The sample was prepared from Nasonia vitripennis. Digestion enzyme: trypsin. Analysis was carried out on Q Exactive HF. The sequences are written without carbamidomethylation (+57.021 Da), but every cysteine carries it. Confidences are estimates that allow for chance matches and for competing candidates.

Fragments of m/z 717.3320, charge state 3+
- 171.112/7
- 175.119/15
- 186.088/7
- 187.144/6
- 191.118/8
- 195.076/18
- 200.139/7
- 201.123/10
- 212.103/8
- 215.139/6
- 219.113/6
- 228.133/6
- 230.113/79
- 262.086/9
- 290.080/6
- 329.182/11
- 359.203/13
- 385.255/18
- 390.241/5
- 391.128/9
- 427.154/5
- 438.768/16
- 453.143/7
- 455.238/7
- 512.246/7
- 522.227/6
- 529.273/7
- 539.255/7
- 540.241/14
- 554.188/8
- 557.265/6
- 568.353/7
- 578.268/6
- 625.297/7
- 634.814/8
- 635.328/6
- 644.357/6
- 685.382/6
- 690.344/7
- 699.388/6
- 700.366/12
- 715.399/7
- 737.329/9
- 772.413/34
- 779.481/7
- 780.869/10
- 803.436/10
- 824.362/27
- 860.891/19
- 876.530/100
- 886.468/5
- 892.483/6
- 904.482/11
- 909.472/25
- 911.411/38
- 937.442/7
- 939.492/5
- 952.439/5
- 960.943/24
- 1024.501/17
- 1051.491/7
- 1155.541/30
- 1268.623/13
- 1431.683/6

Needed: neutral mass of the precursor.
It comes to 2148.974 Da, via (m/z − 1.00728) × 3.

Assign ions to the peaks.
y1+ 175.119 | internal QV-CO 200.139 | internal VT 201.123 | b2-H2O+ 212.103 | internal QV 228.133 | b2+ 230.113 | internal TC 262.086 | internal CE 290.080 | b3+ 329.182 | y3+ 385.255 | internal TCE 391.128 | internal CEY 453.143 | y8++ 455.238 | internal TCEY 554.188 | y10++ 578.268 | y11++ 634.814 | y5+ 644.357 | y7+ 772.413 | y13++ 780.869 | y14++ 860.891 | y8+ 909.472 | y15++ 911.411 | y16++ 960.943 | y9+ 1024.501 | y10+ 1155.541 | y11+ 1268.623 | y12+ 1431.683

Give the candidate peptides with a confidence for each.
TQVTCEYIMDHGACVPIR
Assignment confidence: 99%
Apparently also in the isolation window: ANSGGGLPPPLIPSR/2 at m/z 716.90, with b2+ 186.088 | y3+ 359.203 | b7+ 557.265 | y7+ 779.481 | y8+ 876.530